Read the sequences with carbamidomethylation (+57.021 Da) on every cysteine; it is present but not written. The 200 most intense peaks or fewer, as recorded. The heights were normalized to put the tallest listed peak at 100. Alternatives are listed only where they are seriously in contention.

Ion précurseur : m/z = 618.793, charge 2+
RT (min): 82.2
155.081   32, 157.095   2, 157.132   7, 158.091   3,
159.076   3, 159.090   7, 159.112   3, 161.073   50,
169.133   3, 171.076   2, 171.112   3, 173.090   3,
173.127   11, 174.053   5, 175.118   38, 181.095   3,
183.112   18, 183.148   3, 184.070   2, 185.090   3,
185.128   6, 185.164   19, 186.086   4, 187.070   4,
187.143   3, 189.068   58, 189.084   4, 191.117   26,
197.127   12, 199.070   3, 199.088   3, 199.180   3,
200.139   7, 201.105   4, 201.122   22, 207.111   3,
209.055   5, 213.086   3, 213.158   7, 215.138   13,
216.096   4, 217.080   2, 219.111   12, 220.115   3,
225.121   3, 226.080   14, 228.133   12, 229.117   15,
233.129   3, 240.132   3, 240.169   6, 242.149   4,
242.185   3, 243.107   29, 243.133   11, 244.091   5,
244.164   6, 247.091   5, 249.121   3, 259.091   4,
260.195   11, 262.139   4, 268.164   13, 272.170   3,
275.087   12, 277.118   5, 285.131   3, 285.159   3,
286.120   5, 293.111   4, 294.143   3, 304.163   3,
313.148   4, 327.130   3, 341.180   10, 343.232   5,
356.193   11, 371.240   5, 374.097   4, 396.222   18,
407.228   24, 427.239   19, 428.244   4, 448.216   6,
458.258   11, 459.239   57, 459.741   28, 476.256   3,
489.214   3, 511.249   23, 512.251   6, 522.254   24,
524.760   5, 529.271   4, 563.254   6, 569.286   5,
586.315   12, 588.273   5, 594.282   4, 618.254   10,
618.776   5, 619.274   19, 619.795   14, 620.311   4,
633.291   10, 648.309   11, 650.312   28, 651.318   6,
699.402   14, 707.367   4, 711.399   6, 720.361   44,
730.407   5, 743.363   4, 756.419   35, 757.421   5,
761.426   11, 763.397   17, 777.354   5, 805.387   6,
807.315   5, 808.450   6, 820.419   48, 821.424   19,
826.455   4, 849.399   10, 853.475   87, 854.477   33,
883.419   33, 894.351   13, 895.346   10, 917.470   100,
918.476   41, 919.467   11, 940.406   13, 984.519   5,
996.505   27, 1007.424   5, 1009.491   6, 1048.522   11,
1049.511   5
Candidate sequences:
* GMMPGIQDM(ox)LK	0.99
PTMs: oxidation on M9 | Formula: C51H89N13O16S3 | Calculated monoisotopic mass: 1235.5712 Da | Matched intensity: 49% | Bond coverage: 8 of 10 | Precursor neutral mass: 1235.571 Da | Order not fixed by the main ion series: G1-M2, L10-K11
Fragment ions: [(260.195, "y2"), (407.228, "y3"), (522.254, "y4"), (650.312, "y5"), (763.397, "y6"), (820.419, "y7"), (917.470, "y8"), (459.239, "y8++"), (1048.522, "y9"), (524.760, "y9++"), (189.068, "b2"), (242.185, "y2-H2O"), (343.232, "y3-CH4SO"), (458.258, "y4-CH4SO"), (586.315, "y5-CH4SO"), (633.291, "y5-NH3"), (699.402, "y6-CH4SO"), (756.419, "y7-CH4SO"), (853.475, "y8-CH4SO"), (427.239, "y8-CH4SO++"), (161.073, "a2"), (268.164, "internal-PGI"), (286.120, "internal-MPG"), (396.222, "internal-PGIQ"), (511.249, "internal-PGIQD"), (459.741, "y8++ isotope"), (512.251, "internal-PGIQD isotope"), (651.318, "y5 isotope"), (757.421, "y7-CH4SO isotope"), (821.424, "y7 isotope"), (854.477, "y8-CH4SO isotope"), (918.476, "y8 isotope")]

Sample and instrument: The protein sample was treated with trypsin for digestion. Run on Q Exactive.